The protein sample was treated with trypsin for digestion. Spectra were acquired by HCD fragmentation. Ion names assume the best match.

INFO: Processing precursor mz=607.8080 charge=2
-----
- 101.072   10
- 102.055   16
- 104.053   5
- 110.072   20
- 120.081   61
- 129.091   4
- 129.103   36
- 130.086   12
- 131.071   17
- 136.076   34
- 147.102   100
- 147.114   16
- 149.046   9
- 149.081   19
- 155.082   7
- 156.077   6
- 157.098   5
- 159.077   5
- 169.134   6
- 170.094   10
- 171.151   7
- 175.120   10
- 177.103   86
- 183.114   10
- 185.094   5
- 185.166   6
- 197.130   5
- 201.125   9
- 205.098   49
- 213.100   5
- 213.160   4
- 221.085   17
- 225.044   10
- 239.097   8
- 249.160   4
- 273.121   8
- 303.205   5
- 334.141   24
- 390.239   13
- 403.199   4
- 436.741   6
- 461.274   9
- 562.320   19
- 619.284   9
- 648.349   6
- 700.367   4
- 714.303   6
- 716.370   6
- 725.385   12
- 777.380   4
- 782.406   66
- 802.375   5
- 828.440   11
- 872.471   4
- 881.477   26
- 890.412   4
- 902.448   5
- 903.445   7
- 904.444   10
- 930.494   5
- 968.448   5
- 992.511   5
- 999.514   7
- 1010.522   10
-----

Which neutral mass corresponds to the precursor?
1213.601 Da, calculated as (m/z − 1.00728) × 2.

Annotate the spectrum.
y1	147.114
y3	303.205
y4	390.239
y5	461.274
y6	562.320
y7	725.385
y8	782.406
y9	881.477
y10	1010.522
b2	205.098
b3	334.141
y1-H2O	129.103
y1-NH3	130.086
y10-H2O	992.511
a2	177.103
internal VG	157.098
internal AS	159.077
imm. E	102.055
imm. F	120.081
imm. Y	136.076

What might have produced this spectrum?
1) GFEVGYTASGVK (99%)

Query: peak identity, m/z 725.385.
The peak at m/z 725.385 is assigned to y7, which represents the last 7 residues (YTASGVK), charge 1+.